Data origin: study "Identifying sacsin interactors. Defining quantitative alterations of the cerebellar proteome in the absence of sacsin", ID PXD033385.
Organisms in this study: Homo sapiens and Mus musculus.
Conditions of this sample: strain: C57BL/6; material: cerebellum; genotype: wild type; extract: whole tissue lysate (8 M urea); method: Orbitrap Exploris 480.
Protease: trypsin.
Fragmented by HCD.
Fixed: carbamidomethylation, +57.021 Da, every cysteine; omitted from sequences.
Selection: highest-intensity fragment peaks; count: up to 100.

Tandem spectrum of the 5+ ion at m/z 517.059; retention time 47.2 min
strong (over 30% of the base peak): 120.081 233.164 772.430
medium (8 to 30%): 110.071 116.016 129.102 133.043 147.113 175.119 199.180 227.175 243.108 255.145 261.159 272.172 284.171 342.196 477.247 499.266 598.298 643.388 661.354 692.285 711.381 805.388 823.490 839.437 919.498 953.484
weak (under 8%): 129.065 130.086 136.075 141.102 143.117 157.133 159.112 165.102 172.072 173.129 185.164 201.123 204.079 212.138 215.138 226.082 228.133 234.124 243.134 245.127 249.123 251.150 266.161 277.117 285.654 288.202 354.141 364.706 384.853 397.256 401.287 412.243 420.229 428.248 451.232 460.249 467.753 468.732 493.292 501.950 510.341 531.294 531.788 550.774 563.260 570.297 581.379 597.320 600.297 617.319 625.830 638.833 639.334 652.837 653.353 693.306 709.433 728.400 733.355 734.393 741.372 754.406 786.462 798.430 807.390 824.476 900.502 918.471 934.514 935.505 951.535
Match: LAHEFLQNFCAGNQQNQALLHK (0.99)
Modified residues: only the fixed ones; Chemical formula: C113H173N35O33S; Theoretical neutral mass: 2580.2656 Da; Share of listed intensity explained: 44%; Cleavages seen: 17 of 21; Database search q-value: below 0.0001; Measured neutral mass: 2580.259 Da; Stretches of unproven order: L1-E4, N13-Q14
Ions assigned:
147.113 y1
284.171 y2
397.256 y3
510.341 y4
581.379 y5
709.433 y6
823.490 y7
412.243 y7(2+)
951.535 y8
597.320 y10(2+)
625.830 y11(2+)
661.354 y12(2+)
741.372 y13(2+)
451.232 b4
598.298 b5
711.381 b6
839.437 b7
420.229 b7(2+)
953.484 b8
477.247 b8(2+)
550.774 b9(2+)
129.102 y1-H2O
130.086 y1-NH3
266.161 y2-H2O
934.514 y8-NH3
467.753 y8-NH3(2+)
531.788 y9-NH3(2+)
617.319 y11-NH3(2+)
652.837 y12-NH3(2+)
468.732 b8-NH3(2+)
157.133 a2
243.108 internal-AGN
110.071 immonium H
120.081 immonium F
133.043 immonium C(cam)